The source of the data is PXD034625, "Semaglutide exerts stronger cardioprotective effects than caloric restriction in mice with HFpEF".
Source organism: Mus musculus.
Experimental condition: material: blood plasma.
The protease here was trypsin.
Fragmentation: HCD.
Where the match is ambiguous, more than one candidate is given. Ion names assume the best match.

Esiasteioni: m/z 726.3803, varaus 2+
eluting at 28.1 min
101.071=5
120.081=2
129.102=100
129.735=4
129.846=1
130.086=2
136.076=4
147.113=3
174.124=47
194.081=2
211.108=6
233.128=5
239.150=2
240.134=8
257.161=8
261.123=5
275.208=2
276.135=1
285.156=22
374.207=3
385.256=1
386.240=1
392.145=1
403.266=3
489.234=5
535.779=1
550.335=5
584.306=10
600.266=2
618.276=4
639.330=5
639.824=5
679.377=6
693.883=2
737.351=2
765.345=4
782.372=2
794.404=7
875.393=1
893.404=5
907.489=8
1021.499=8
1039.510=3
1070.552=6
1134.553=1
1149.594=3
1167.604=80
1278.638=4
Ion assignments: 147.113 [y1], 275.208 [y2], 403.266 [y3], 550.335 [y4], 679.377 [y5], 794.404 [y6], 907.489 [y7], 1070.552 [y8], 535.779 [y8^2+], 1167.604 [y9], 584.306 [y9^2+], 285.156 [b2], 130.086 [y1-NH3], 385.256 [y3-H2O], 386.240 [y3-NH3], 1149.594 [y9-H2O], 1278.638 [y10-NH3], 639.330 [y10-H2O^2+], 639.824 [y10-NH3^2+], 129.102 [a1], 257.161 [a2], 233.128 [internal PY-CO], 261.123 [internal PY], 276.135 [internal FQ], 374.207 [internal PYL], 392.145 [internal DEF], 489.234 [internal PYLD], 618.276 [internal PYLDE], 765.345 [internal PYLDEF], 101.071 [immonium Q], 120.081 [immonium F], 136.076 [immonium Y]
Sequence: [+57.0215]-VQPYLDEFQKK, probability 0.75; another sequence or form, probability 0.25